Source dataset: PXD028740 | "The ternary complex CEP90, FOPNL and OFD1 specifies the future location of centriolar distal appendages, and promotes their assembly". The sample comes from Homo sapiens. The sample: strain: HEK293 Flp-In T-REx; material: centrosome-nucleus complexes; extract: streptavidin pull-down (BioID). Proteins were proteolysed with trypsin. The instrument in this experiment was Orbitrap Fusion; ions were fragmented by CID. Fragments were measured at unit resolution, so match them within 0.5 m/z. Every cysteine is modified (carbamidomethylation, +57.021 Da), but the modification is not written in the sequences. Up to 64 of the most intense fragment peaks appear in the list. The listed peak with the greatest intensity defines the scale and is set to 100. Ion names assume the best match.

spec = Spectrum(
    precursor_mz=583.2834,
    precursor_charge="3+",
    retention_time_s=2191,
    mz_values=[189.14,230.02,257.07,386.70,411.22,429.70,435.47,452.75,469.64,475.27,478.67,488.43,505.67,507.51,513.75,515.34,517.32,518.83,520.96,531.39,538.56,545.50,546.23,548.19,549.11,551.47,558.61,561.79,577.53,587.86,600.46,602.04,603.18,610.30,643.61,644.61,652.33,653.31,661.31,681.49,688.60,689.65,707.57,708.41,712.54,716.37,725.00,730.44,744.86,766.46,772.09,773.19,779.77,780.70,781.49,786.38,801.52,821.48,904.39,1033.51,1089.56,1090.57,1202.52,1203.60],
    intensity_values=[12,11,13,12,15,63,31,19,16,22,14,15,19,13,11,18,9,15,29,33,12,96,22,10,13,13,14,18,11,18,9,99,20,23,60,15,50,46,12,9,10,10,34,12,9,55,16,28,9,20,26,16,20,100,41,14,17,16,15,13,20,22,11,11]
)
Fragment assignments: y2 (189.14) | y5 (546.23) | y7 (716.37) | b4 (475.27) | b8 (904.39) | b8²⁺ (452.75) | b9²⁺ (488.43) | b11 (1089.56) | b11²⁺ (545.50) | b12 (1202.52) | b12²⁺ (602.04) | b13²⁺ (652.33) | b13³⁺ (435.47) | b15²⁺ (780.70) | b14-H2O²⁺ (707.57) | prec-H2O³⁺ (577.53)
Candidate sequences:
1. HTHVQDGEAGGITQQIG	almost certain, 99%
Protein match: Eukaryotic translation initiation factor 5B (EIF5B, O60841); Position in protein: 653-669; Observed mass: 1746.828 Da; Termini: one end was not made by the enzyme; Order not fixed by the main ion series: H1-V4, Q5-E8, I16-G17